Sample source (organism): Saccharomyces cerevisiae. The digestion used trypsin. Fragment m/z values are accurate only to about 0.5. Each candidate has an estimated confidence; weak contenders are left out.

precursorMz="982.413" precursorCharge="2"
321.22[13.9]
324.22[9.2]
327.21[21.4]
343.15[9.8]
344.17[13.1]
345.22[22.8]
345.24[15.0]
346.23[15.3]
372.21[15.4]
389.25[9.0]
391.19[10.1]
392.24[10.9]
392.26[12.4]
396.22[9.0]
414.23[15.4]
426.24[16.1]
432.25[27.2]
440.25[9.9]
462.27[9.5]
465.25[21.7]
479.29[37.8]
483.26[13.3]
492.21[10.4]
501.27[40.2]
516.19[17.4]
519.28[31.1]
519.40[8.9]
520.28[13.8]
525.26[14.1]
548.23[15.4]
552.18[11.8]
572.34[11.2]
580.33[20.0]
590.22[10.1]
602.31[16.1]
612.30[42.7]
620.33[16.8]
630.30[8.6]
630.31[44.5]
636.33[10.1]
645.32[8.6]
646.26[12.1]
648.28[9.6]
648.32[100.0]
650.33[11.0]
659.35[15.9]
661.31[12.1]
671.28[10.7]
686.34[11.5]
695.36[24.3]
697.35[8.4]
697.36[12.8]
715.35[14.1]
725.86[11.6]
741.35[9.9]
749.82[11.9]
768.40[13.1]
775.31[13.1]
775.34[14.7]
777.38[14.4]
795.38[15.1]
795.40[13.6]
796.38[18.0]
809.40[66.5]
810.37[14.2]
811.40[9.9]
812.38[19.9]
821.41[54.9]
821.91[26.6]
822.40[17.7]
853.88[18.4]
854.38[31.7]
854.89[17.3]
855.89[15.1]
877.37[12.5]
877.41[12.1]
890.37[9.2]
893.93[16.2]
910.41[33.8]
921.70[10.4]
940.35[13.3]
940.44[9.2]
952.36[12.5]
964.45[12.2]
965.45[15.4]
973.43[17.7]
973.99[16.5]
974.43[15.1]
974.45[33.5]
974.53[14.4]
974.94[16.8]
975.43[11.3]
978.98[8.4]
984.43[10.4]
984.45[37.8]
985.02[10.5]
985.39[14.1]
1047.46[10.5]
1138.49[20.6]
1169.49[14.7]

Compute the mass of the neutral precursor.
First m/z − 1.00728, then × 2: 1962.811 Da.

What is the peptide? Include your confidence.
1) SGLSSSEFDNMNDTSASKS (prob. 0.99)

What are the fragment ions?
- y3, 321.22
- b4-H2O, 327.21
- b4, 345.22
- y4, 392.26
- b5-H2O, 414.23
- b5, 432.25
- y5, 479.29
- b6-H2O, 501.27
- b6, 519.28
- y6, 580.33
- a7, 620.33
- b7-H2O, 630.31
- b7, 648.32
- y7, 695.36
- b8-H2O, 777.38
- b8, 795.38
- y8, 809.40
- y8 isotope, 810.37
- b9, 910.41
- y9, 940.35
- precursor-H2O 2+, 973.43
- b11-NH3, 1138.49
- y11, 1169.49

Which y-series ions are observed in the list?
y3, y4, y5, y6, y7, y8, y9 and y11.

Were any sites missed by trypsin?
The chain stayed uncut after K18, which makes 1.

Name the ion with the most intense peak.
mz=648.32; ion=b7; description=the first 7 residues (SGLSSSE), charge 1+